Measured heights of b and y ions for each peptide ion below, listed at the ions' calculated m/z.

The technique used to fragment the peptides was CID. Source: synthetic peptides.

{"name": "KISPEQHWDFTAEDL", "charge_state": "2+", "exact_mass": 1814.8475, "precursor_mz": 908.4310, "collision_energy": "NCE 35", "mz": [329.218, 376.171, 447.209, 548.256, 555.314, 561.272, 634.807, 683.372, 685.330, 695.325, 720.849, 744.326, 785.370, 787.842, 810.352, 820.431, 842.884, 844.384, 996.431, 1006.510, 1121.537, 1133.490, 1261.548, 1268.606, 1369.654, 1440.691, 1487.644, 1574.676], "intensity": [0.02, 0.01, 0.02, 0.04, 0.05, 0.02, 0.04, 0.07, 0.07, 0.06, 0.23, 0.01, 0.59, 0.03, 0.02, 0.18, 1.00, 0.05, 0.07, 0.17, 0.23, 0.11, 0.02, 0.16, 0.08, 0.05, 0.10, 0.07], "ion": ["b3", "y3", "y4", "y5", "b5", "b9++", "b10++", "b6", "b11++", "y6", "b12++", "y12++", "b13++", "y13++", "y7", "b7", "b14++", "y14++", "y8", "b8", "b9", "y9", "y10", "b10", "b11", "b12", "y12", "y13"]}

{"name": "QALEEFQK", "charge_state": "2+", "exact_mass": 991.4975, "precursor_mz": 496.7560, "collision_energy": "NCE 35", "mz": [397.208, 422.240, 551.282, 680.325, 793.409], "intensity": [0.27, 0.27, 1.00, 0.55, 0.27], "ion": ["y6++", "y3", "y4", "y5", "y6"]}

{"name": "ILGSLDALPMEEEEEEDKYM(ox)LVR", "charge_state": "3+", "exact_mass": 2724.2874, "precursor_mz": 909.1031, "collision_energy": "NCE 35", "mz": [371.229, 387.271, 470.750, 484.313, 599.340, 664.314, 670.377, 697.370, 728.835, 783.461, 793.356, 825.465, 857.877, 880.514, 923.398, 940.492, 971.924, 1014.970, 1028.466, 1063.985, 1096.501, 1121.498, 1170.019, 1178.040, 1198.577, 1221.556, 1226.561, 1250.067, 1269.640, 1306.609], "intensity": [0.03, 0.01, 0.01, 0.03, 0.03, 0.02, 0.05, 0.02, 0.02, 0.07, 0.02, 0.03, 0.04, 0.05, 0.02, 0.06, 1.00, 0.02, 0.34, 0.33, 0.01, 0.63, 0.01, 0.27, 0.02, 0.09, 0.02, 0.98, 0.01, 0.02], "ion": ["b4", "y3", "y7++", "b5", "b6", "y10++", "b7", "y5", "y11++", "b8", "y12++", "y6", "y13++", "b9", "y14++", "y7", "y15++", "b18++", "y16++", "y17++", "b19++", "y18++", "b20++", "y19++", "y9", "y20++", "b21++", "y21++", "b12", "y22++"]}

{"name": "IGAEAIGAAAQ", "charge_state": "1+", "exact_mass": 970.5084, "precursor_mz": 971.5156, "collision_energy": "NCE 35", "mz": [371.193, 417.209, 442.230, 530.293, 555.314, 601.330, 612.335, 683.372, 730.373, 754.409, 801.410, 825.446], "intensity": [0.01, 0.04, 0.10, 0.09, 0.16, 0.06, 0.05, 0.24, 0.02, 0.78, 0.03, 1.00], "ion": ["b4", "y5", "b5", "y6", "b6", "y7", "b7", "b8", "y8", "b9", "y9", "b10"]}

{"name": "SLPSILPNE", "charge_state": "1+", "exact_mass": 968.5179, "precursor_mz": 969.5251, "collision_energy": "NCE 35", "mz": [359.156, 472.240, 498.292, 585.324, 611.376, 708.429, 769.409, 822.472, 882.493], "intensity": [0.22, 0.26, 0.06, 0.03, 0.63, 0.03, 1.00, 0.04, 0.02], "ion": ["y3", "y4", "b5", "y5", "b6", "b7", "y7", "b8", "y8"]}

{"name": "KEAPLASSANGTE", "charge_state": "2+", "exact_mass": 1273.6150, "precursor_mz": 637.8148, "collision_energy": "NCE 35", "mz": [249.108, 258.145, 306.130, 329.182, 420.173, 426.235, 485.254, 491.210, 513.764, 539.319, 564.288, 578.242, 610.356, 665.274, 697.388, 736.311, 784.420, 849.395, 855.457, 946.448, 969.500, 1017.485, 1026.521, 1127.569, 1146.527], "intensity": [0.06, 0.04, 0.05, 0.35, 0.11, 0.02, 0.02, 0.10, 0.03, 0.48, 0.63, 0.40, 1.00, 0.64, 0.69, 0.37, 0.17, 0.02, 0.31, 0.66, 0.27, 0.10, 0.13, 0.15, 0.01], "ion": ["y2", "b2", "y3", "b3", "y4", "b4", "b10++", "y5", "b11++", "b5", "b12++", "y6", "b6", "y7", "b7", "y8", "b8", "y9", "b9", "y10", "b10", "y11", "b11", "b12", "y12"]}

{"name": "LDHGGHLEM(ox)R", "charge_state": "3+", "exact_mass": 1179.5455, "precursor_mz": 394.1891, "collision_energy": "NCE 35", "mz": [175.119, 183.592, 226.102, 229.118, 282.644, 309.143, 322.154, 351.174, 366.177, 379.684, 408.195, 423.199, 430.206, 451.197, 476.725, 503.724, 534.238, 564.281, 617.279], "intensity": [0.06, 0.08, 0.03, 0.14, 0.28, 0.31, 0.11, 0.14, 0.44, 0.22, 0.36, 0.06, 0.08, 0.25, 1.00, 0.06, 0.31, 0.19, 0.14], "ion": ["y1", "b3++", "y3++", "b2", "y4++", "b6++", "y2", "y5++", "b3", "y6++", "y7++", "b4", "b8++", "y3", "y8++", "b9++", "y9++", "y4", "b6"]}